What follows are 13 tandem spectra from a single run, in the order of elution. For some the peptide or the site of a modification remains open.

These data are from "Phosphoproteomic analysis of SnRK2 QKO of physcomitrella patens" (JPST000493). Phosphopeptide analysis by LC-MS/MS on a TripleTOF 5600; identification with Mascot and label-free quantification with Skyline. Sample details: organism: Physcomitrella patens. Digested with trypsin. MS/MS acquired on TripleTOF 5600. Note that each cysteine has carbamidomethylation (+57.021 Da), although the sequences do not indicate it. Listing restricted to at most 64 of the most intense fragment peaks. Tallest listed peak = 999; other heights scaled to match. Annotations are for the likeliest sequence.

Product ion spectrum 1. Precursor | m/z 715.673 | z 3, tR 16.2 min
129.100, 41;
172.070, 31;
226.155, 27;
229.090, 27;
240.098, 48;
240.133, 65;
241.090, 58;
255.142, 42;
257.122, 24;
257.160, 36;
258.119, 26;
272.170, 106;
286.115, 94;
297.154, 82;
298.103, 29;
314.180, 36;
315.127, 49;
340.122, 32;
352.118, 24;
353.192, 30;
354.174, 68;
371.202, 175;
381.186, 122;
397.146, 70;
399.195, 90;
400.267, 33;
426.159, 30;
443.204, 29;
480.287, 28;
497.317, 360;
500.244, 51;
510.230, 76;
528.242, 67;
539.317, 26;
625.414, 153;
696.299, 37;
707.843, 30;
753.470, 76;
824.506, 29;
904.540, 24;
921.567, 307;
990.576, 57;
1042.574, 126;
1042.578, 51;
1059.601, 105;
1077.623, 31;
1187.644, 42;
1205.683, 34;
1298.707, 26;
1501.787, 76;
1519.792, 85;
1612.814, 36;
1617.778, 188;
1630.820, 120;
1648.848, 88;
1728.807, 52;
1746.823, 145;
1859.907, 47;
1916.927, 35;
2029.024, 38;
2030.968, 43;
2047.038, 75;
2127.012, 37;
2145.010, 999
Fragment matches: 172.070 (b3) | 226.155 (internal KP) | 229.090 (b4) | 255.142 (y2-NH3) | 257.122 (internal QQ) | 257.160 (internal QK) | 258.119 (a5) | 272.170 (y2) | 286.115 (b5) | 297.154 (internal PAQ) | 371.202 (a6) | 381.186 (b6-H2O) | 399.195 (b6) | 400.267 (y3) | 480.287 (y4-NH3) | 497.317 (y4) | 500.244 (a7) | 510.230 (b7-H2O) | 528.242 (b7) | 539.317 (y10-H3PO4++) | 625.414 (y5) | 696.299 (b9-H2O) | 707.843 (y12-NH3++) | 753.470 (y6) | 824.506 (y7) | 904.540 (y8-NH3) | 921.567 (y8) | 990.576 (y9-H3PO4) | 1077.623 (y10-H3PO4) | 1205.683 (y11-H3PO4) | 1519.792 (y14-H3PO4) | 1617.778 (y14) | 1648.848 (y15-H3PO4) | 1728.807 (y15-H2O) | 1746.823 (y15) | 1859.907 (y16) | 1916.927 (y17) | 2030.968 (y19) | 2145.010 (parent)
Best candidate: GGGGGLEGEQQSS(+79.97)PAQKPKPR
Confidence: 95%
Modified residues: phosphorylation on S13; Order not fixed by the main ion series: G8-S13, P20-R21

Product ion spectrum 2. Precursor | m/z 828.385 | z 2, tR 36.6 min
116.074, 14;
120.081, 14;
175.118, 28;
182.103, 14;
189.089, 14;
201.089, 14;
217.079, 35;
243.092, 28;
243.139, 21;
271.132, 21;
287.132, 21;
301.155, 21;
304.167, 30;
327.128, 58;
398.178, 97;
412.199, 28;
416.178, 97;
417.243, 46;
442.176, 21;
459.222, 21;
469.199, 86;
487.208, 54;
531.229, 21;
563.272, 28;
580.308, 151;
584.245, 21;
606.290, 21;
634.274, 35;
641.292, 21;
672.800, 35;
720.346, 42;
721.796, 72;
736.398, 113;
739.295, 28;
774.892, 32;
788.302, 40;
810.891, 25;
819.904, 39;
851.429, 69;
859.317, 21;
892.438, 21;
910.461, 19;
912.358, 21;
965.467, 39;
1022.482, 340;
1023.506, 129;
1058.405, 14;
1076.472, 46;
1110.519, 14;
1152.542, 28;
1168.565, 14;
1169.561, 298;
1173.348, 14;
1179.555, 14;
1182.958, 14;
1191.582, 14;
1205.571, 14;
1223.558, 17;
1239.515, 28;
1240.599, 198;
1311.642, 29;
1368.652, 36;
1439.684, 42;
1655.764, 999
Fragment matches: 120.081 (imm. F) | 175.118 (y1) | 189.089 (a2) | 201.089 (internal EA) | 217.079 (b2) | 287.132 (y2-NH3) | 304.167 (y2) | 327.128 (b4-H2O) | 416.178 (b5) | 417.243 (y3) | 459.222 (a6) | 469.199 (b6-H2O) | 487.208 (b6) | 563.272 (y4-NH3) | 580.308 (y4) | 606.290 (a7) | 634.274 (b7) | 720.346 (y14++) | 736.398 (y6) | 851.429 (y7) | 965.467 (y8) | 1022.482 (y9) | 1076.472 (b12) | 1152.542 (y10-NH3) | 1169.561 (y10) | 1223.558 (y11-NH3) | 1239.515 (b13) | 1240.599 (y11) | 1311.642 (y12) | 1368.652 (y13) | 1439.684 (y14) | 1655.764 (parent)
Best candidate: SEAGAAFGNDGVYLER
Confidence: 99%
Modified residues: none; Order not fixed by the main ion series: S1-E2, G11-V12

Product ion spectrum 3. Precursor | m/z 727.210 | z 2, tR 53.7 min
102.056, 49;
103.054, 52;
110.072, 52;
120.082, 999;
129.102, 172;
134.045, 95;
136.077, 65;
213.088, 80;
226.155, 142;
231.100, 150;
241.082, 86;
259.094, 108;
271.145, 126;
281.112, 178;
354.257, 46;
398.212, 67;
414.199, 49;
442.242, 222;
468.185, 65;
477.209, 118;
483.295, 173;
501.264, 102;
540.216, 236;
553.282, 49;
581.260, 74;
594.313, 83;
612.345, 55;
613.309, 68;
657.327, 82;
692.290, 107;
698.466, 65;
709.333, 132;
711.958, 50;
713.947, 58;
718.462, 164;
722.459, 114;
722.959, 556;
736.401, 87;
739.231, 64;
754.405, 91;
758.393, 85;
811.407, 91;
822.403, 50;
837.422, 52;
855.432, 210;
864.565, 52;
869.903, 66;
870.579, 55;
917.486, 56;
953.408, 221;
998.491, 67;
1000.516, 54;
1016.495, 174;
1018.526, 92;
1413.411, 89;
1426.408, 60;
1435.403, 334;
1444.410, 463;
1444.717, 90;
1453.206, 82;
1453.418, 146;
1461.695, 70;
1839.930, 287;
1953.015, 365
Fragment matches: no ion series assigned
Best candidate: not identified

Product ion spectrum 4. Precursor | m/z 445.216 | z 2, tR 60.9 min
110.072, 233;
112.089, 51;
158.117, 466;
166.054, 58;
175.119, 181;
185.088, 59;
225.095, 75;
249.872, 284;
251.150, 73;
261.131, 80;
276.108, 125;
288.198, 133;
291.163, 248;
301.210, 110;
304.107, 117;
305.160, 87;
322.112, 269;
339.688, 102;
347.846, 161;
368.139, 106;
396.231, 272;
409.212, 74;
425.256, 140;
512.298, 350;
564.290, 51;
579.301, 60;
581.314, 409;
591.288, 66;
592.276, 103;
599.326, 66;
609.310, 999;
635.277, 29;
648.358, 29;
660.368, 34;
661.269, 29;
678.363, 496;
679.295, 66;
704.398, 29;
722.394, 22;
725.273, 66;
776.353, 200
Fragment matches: 110.072 (imm. H) | 112.089 (imm. R-NH3) | 175.119 (y1) | 251.150 (internal HI) | 288.198 (y2) | 291.163 (y5-H3PO4++) | 339.688 (y6-H3PO4++) | 396.231 (parent-H3PO4++) | 425.256 (y3) | 512.298 (y4) | 581.314 (y5-H3PO4) | 661.269 (y5-H2O) | 678.363 (y6-H3PO4) | 679.295 (y5) | 776.353 (y6)
Best candidate: LPS(+79.97)SHIR
Confidence: 70%
Could also be: LPS(+79.97)SHLR (prob. 30%)

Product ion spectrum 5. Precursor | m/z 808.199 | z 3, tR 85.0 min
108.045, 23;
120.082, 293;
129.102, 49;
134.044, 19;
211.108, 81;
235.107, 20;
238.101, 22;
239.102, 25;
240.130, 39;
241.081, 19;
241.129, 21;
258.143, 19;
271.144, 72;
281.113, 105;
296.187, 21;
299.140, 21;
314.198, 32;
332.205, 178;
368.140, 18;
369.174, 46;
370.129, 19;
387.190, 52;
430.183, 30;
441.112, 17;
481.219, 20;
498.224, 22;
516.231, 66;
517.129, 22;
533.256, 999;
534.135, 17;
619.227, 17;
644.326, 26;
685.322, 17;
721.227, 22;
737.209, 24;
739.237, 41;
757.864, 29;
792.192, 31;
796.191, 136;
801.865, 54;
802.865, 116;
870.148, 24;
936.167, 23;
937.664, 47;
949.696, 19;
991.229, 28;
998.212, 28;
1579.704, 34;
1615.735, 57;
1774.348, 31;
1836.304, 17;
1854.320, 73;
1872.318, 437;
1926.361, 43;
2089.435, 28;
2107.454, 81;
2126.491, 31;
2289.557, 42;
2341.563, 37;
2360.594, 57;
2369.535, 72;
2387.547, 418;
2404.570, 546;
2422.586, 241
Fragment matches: no ion series assigned
Best candidate: not identified

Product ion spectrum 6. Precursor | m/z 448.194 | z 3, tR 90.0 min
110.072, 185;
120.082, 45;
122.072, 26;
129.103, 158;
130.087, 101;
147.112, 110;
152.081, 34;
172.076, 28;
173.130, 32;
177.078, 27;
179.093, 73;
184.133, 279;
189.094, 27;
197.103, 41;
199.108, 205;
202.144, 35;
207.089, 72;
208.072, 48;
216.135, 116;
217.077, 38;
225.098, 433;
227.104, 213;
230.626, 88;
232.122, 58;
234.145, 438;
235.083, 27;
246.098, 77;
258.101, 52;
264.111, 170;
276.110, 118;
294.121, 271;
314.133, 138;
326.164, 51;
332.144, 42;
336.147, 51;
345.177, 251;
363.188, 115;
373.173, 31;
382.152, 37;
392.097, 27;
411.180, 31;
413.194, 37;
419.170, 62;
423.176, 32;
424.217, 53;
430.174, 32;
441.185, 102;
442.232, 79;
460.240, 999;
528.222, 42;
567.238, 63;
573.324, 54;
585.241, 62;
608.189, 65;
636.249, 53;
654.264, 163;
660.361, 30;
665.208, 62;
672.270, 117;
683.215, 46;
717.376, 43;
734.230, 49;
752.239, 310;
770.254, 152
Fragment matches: 110.072 (imm. H) | 120.082 (imm. F) | 129.103 (y1-H2O) | 130.087 (y1-NH3) | 147.112 (y1) | 197.103 (a2) | 199.108 (internal PE-CO) | 207.089 (b2-H2O) | 216.135 (y2-H2O) | 225.098 (b2) | 227.104 (internal PE) | 230.626 (y4++) | 234.145 (y2) | 294.121 (b3-H3PO4) | 314.133 (internal PES) | 345.177 (y3-H2O) | 363.188 (y3) | 392.097 (b3) | 441.185 (b4-H3PO4) | 442.232 (y4-H2O) | 460.240 (y4) | 528.222 (b5-H3PO4) | 573.324 (y5) | 585.241 (b6-H3PO4) | 608.189 (b5-H2O) | 660.361 (y6) | 665.208 (b6-H2O) | 672.270 (b7-H3PO4) | 683.215 (b6) | 717.376 (y7) | 752.239 (b7-H2O) | 770.254 (b7)
Best candidate: SHS(+79.97)FSGSIPESK
Confidence: 98%
Modified residues: phosphorylation on S3; Order not fixed by the main ion series: S1-H2, F4-S5

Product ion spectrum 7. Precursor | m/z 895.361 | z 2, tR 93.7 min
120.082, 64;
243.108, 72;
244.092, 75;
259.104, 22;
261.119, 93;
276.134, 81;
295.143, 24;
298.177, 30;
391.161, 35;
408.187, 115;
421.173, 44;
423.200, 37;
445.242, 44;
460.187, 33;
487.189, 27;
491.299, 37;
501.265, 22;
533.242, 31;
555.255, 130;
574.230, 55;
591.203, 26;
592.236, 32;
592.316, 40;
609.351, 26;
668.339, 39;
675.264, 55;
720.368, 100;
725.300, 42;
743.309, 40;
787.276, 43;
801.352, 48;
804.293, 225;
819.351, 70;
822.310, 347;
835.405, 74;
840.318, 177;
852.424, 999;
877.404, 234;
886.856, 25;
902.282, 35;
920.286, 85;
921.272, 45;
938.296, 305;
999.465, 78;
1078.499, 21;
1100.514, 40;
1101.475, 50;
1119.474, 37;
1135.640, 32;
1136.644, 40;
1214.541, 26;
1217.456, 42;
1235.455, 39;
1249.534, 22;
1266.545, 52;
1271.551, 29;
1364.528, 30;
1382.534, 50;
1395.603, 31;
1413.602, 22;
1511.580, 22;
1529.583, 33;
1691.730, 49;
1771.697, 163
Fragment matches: no ion series assigned
Best candidate: no confident match

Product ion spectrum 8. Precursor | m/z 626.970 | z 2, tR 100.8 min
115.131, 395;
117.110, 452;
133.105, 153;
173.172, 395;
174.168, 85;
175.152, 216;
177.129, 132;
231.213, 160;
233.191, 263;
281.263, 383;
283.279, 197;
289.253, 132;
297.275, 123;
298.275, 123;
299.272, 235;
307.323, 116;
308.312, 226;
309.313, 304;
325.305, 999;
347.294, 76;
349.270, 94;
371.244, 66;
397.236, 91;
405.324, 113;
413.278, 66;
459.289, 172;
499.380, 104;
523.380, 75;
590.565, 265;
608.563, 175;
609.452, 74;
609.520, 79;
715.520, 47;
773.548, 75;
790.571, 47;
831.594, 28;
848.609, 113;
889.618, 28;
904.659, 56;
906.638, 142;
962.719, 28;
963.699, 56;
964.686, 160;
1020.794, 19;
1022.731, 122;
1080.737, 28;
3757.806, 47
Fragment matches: no ion series assigned
Best candidate: unknown

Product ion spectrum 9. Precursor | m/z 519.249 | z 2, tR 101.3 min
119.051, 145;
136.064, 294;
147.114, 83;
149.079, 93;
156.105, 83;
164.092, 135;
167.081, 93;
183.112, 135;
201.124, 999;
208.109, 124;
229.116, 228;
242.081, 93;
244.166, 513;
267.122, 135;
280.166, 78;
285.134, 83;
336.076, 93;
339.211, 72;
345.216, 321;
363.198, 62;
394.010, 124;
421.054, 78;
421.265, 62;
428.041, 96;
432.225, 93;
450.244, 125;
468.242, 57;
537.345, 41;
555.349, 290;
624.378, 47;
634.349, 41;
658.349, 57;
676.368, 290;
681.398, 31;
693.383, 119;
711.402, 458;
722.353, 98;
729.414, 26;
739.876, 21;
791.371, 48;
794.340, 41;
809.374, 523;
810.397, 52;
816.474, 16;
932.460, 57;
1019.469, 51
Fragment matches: 147.114 (y1) | 201.124 (a2) | 229.116 (b2) | 244.166 (y2) | 345.216 (y3) | 537.345 (y5-H2O) | 555.349 (y5) | 624.378 (y6-H3PO4) | 711.402 (y7-H3PO4) | 722.353 (y6) | 791.371 (y7-H2O) | 794.340 (b7) | 809.374 (y7)
Best candidate: DLSS(+79.97)PITPK
Confidence: 99%
Modified residues: phosphorylation on S4; Order not fixed by the main ion series: D1-L2, P5-I6

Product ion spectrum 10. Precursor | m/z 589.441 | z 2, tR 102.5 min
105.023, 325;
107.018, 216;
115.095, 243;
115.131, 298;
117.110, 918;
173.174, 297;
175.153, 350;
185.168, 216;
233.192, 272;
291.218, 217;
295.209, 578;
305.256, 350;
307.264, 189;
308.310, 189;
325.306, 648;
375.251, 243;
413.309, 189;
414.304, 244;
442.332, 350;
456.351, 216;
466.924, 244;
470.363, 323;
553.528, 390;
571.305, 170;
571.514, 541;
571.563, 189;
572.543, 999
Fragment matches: no ion series assigned
Best candidate: unidentified

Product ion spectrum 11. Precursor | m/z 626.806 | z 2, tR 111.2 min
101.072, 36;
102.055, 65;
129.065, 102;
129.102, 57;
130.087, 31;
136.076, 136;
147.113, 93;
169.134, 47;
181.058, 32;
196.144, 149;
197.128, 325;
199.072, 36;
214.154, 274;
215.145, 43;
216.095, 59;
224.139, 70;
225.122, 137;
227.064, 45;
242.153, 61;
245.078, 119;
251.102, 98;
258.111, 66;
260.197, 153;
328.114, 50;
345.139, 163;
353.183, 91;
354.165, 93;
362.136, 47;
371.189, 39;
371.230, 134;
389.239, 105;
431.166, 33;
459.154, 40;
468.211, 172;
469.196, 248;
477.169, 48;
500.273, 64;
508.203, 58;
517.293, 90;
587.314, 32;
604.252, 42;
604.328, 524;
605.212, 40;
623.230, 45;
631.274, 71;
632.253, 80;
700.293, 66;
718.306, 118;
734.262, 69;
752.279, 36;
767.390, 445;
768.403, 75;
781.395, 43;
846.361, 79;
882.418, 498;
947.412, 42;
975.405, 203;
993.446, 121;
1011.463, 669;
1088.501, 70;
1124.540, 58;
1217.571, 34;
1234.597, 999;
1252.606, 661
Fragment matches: 101.072 (a1) | 102.055 (imm. E) | 129.102 (y1-H2O) | 130.087 (y1-NH3) | 136.076 (imm. Y) | 147.113 (y1) | 214.154 (a2) | 216.095 (internal SQ) | 224.139 (b2-H2O) | 225.122 (b2-NH3) | 227.064 (internal ED-H2O) | 242.153 (b2) | 245.078 (internal ED) | 251.102 (internal YS) | 260.197 (y2) | 345.139 (internal SQE) | 353.183 (b3-H2O) | 354.165 (b3-NH3) | 371.189 (b3) | 371.230 (y3-H2O) | 389.239 (y3) | 468.211 (b4-H2O) | 469.196 (b4-NH3) | 500.273 (y4-NH3) | 508.203 (internal YSQE) | 517.293 (y4) | 587.314 (y5-NH3) | 604.328 (y5) | 631.274 (b5-H2O) | 632.253 (b5-NH3) | 718.306 (b6-H2O) | 767.390 (y6) | 846.361 (b7-H2O) | 882.418 (y7) | 975.405 (b8-H2O) | 993.446 (y8-H2O) | 1011.463 (y8) | 1088.501 (b9-H2O) | 1124.540 (y9) | 1252.606 (parent)
Best candidate: QIEDYSQEIK
Confidence: 99%
Modified residues: none; Order not fixed by the main ion series: none

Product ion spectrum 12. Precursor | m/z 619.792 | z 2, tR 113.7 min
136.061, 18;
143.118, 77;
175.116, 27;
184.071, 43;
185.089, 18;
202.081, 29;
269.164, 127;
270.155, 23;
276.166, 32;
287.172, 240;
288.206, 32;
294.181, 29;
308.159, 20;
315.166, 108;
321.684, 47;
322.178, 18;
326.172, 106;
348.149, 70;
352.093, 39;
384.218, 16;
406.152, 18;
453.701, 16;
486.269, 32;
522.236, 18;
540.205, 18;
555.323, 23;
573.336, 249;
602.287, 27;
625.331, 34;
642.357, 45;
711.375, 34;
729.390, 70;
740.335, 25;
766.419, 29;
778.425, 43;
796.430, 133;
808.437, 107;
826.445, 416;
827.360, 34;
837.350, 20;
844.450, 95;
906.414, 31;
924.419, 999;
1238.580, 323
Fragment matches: 175.116 (y1) | 184.071 (b3-H2O) | 202.081 (b3) | 287.172 (a4) | 288.206 (y2) | 315.166 (b4) | 321.684 (y6-H3PO4++) | 352.093 (internal PSS(+79.97)) | 453.701 (y8-H2O++) | 555.323 (y5-H2O) | 573.336 (y5) | 642.357 (y6-H3PO4) | 729.390 (y7-H3PO4) | 740.335 (y6) | 826.445 (y8-H3PO4) | 827.360 (y7) | 906.414 (y8-H2O) | 924.419 (y8) | 1238.580 (parent)
Best candidate: GSGIPSS(+79.97)PTSIR
Confidence: 99%
Modified residues: phosphorylation on S7; Order not fixed by the main ion series: G1-G3, P8-S10

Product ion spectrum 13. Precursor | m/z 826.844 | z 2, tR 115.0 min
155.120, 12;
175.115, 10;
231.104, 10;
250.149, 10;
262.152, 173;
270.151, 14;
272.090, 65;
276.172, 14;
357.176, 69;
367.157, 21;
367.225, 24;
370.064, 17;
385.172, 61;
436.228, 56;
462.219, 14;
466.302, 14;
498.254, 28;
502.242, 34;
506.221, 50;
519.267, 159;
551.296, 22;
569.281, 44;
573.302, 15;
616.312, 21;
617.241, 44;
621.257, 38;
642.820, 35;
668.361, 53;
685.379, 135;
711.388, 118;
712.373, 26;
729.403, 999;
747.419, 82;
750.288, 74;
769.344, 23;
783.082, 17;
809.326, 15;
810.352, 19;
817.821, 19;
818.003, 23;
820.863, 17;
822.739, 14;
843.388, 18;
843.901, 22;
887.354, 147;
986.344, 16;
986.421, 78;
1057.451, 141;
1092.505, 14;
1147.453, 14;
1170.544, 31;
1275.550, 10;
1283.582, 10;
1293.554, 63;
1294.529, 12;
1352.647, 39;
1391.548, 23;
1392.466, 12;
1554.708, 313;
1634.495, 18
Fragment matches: 175.115 (y1) | 262.152 (y2) | 272.090 (b3-H3PO4) | 370.064 (b3) | 385.172 (b4-H3PO4) | 498.254 (b5-H3PO4) | 506.221 (y4) | 621.257 (y5) | 668.361 (b7-H3PO4) | 750.288 (y6) | 887.354 (y7) | 986.421 (y8) | 1057.451 (y9) | 1147.453 (b10) | 1170.544 (y10) | 1293.554 (b12-H3PO4) | 1352.647 (y12-H3PO4) | 1391.548 (b12)
Best candidate: SDS(+79.97)LLAVHEDEDSR
Confidence: 50%
Could also be: S(+79.97)DSLLAVHEDEDSR (prob. 45%)